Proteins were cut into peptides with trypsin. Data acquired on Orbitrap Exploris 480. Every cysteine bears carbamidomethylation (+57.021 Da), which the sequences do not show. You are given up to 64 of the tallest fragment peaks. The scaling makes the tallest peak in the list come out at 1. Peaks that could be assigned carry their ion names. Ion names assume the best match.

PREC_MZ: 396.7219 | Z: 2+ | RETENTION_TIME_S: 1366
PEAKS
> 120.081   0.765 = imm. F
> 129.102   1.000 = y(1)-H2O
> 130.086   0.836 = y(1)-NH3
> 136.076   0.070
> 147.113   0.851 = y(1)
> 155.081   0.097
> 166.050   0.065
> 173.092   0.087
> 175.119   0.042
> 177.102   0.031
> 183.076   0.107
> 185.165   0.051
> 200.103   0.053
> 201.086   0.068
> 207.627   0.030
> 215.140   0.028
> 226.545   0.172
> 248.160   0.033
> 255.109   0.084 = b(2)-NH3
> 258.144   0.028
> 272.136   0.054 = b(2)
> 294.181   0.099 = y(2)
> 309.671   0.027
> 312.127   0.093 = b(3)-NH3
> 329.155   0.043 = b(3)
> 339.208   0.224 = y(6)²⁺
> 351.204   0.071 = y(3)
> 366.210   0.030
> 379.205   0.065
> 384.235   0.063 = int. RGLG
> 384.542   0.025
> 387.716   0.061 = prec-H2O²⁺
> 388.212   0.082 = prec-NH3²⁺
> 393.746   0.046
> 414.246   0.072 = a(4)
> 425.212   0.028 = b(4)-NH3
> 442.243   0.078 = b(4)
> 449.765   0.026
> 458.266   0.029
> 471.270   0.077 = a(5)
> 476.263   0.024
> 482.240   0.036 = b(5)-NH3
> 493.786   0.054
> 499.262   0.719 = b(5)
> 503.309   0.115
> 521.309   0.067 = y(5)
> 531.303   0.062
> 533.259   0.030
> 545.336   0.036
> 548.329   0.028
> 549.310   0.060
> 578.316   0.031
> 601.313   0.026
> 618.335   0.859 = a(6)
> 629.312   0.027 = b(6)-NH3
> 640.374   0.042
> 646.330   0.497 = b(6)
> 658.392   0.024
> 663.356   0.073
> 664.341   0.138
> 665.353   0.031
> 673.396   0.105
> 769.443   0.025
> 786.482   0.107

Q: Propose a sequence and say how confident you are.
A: DRGLGFK
How sure: 99%

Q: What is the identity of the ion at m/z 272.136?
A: The signal at m/z 272.136 is annotated b(2): the first 2 residues (DR), charge 1+.

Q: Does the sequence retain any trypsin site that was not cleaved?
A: 1, namely after R2.